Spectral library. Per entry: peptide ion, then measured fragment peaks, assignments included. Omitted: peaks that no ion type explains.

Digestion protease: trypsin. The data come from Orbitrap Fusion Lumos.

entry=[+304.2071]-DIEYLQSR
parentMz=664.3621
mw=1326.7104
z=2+
ProductMz | norm. int. | label
--- | --- | ---
136.075 | 10 | imm(Y)
175.119 | 20 | y1
245.124 | 6 | y2-NH3
262.151 | 8 | y2
305.215 | 6 | cleaved tag
373.183 | 7 | y3-NH3
390.208 | 7 | y3
405.212 | 4 | internal YLQ
406.197 | 5 | internal IEY
420.241 | 27 | b1
486.266 | 4 | y4-NH3
503.293 | 7 | y4
505.330 | 2 | a2
533.326 | 9 | b2
649.329 | 5 | y5-NH3
655.355 | 10 | prec-H2O++
662.368 | 47 | b3
666.355 | 43 | y5
777.382 | 3 | y6-H2O
778.375 | 3 | y6-NH3
795.398 | 10 | y6
797.434 | 8 | a4
807.416 | 2 | b4-H2O
825.431 | 46 | b4
890.471 | 3 | y7-H2O
891.456 | 2 | y7-NH3
908.481 | 100 | y7
910.519 | 4 | a5
938.513 | 20 | b5
1066.573 | 7 | b6
//
How sure: confident

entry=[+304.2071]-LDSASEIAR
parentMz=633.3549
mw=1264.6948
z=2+
ProductMz | norm. int. | label
--- | --- | ---
175.119 | 32 | y1
229.130 | 17 | y2-NH3
246.156 | 8 | y2
305.215 | 12 | cleaved tag
342.213 | 9 | y3-NH3
359.240 | 24 | y3
418.300 | 13 | b1
533.328 | 24 | b2
624.354 | 13 | prec-H2O++
691.395 | 12 | b4
733.383 | 100 | y7
778.429 | 17 | b5
848.410 | 11 | y8
907.468 | 51 | b6
1020.555 | 13 | b7
//
How sure: confident

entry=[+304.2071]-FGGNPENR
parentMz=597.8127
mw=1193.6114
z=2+
ProductMz | norm. int. | label
--- | --- | ---
175.119 | 33 | y1
272.135 | 25 | y2-NH3
289.161 | 100 | y2
305.213 | 19 | cleaved tag
341.145 | 8 | internal NPE
424.288 | 7 | a1
452.283 | 24 | b1
498.230 | 44 | y4-NH3
509.304 | 12 | b2
515.257 | 40 | y4
566.329 | 17 | b3
589.297 | 9 | prec-NH3++
612.273 | 18 | y5-NH3
652.376 | 12 | a4
680.369 | 100 | b4
686.325 | 8 | y6
743.339 | 40 | y7
878.471 | 7 | a6
906.463 | 31 | b6
//
How sure: confident